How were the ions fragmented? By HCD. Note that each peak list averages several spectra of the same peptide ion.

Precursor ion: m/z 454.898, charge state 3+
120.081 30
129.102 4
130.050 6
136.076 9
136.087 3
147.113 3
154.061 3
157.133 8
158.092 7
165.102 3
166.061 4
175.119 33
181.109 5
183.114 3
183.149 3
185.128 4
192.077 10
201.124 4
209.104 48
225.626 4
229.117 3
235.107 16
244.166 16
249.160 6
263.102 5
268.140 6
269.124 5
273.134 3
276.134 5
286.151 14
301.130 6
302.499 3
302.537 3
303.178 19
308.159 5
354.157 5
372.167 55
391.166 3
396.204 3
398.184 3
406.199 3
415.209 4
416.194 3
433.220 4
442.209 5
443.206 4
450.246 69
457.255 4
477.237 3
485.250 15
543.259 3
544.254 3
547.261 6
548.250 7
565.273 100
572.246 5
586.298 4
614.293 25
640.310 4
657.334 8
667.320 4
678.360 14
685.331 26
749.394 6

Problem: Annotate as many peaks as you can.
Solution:
175.12 y(1) +R
303.18 y(2) +Q
450.25 y(3) +F
225.63 y(3)^2
565.27 y(4) +D
678.36 y(5) +L
749.39 y(6) +A
209.10 b(2) +AH
372.17 b(3) +Y
485.25 b(4) +L
614.29 b(5) +E
685.33 b(6) +A
158.09 y(1)-NH3
286.15 y(2)-NH3
433.22 y(3)-NH3
547.26 y(4)-H2O
548.25 y(4)-NH3
354.16 b(3)-H2O
667.32 b(6)-H2O
181.11 a(2)
457.26 a(4)
586.30 a(5)
657.33 a(6)
157.13 internal AL-CO
185.13 internal AL
201.12 internal LD-CO
229.12 internal LD
235.11 internal DF-CO
263.10 internal DF
273.13 internal HY-CO
276.13 internal FQ
301.13 internal HY
391.17 internal DFQ
406.20 internal YLE
477.24 internal YLEA
543.26 internal HYLE
120.08 imm. F
136.08 imm. Y

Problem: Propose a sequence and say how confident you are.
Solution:
- AHYLEALDFQR | 0.99

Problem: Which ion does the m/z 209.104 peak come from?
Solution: You are looking at b(2) at m/z 209.104, which corresponds to the first 2 residues (AH), charge 1+.